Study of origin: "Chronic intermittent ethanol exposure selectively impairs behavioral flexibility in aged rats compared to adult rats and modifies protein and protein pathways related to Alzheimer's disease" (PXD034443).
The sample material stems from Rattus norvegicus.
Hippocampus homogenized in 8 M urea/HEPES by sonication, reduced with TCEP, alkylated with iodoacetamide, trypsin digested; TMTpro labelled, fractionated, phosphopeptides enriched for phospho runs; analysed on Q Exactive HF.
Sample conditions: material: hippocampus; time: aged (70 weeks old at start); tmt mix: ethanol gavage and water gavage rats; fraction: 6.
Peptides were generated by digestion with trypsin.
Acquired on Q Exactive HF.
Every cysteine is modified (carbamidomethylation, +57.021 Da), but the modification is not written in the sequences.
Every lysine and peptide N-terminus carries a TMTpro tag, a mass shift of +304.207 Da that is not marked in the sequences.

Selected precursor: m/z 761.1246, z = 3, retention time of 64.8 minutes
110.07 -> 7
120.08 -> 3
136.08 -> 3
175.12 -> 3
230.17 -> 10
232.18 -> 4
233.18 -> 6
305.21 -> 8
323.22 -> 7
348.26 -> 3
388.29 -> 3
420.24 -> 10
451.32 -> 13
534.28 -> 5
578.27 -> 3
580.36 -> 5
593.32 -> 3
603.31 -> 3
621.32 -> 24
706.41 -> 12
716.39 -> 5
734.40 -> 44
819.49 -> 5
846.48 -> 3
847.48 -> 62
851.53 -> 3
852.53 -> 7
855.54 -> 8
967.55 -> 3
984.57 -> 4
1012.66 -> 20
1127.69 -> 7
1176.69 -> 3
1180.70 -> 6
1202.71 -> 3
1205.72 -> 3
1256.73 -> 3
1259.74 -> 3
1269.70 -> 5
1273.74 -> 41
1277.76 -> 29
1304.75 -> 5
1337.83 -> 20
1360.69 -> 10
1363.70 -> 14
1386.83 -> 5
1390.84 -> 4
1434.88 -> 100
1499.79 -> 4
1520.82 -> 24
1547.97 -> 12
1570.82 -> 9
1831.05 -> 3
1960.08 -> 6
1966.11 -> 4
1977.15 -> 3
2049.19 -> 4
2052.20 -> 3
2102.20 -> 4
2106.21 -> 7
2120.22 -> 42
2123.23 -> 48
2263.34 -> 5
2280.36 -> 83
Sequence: DNSILPPLDKEK (confidence 0.99)
Theoretical neutral mass: 2280.3511 Da
Intensity explained: 45%
Bonds covered: 10 of 11
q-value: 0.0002
Taxon: Rattus norvegicus
Neutral mass: 2280.352 Da
Stretches of unproven order: P7-L8
Ions assigned: 305.21 -> tag ion, 420.24 -> b1, 451.32 -> y1, 534.28 -> b2, 580.36 -> y2, 593.32 -> a3, 603.31 -> b3-H2O, 621.32 -> b3, 706.41 -> a4, 716.39 -> b4-H2O, 734.40 -> b4, 819.49 -> a5, 847.48 -> b5, 984.57 -> internal PPLDKE, 1012.66 -> y3, 1127.69 -> y4, 1269.70 -> b9, 1337.83 -> y6, 1434.88 -> y7, 1547.97 -> y8, 1831.05 -> b11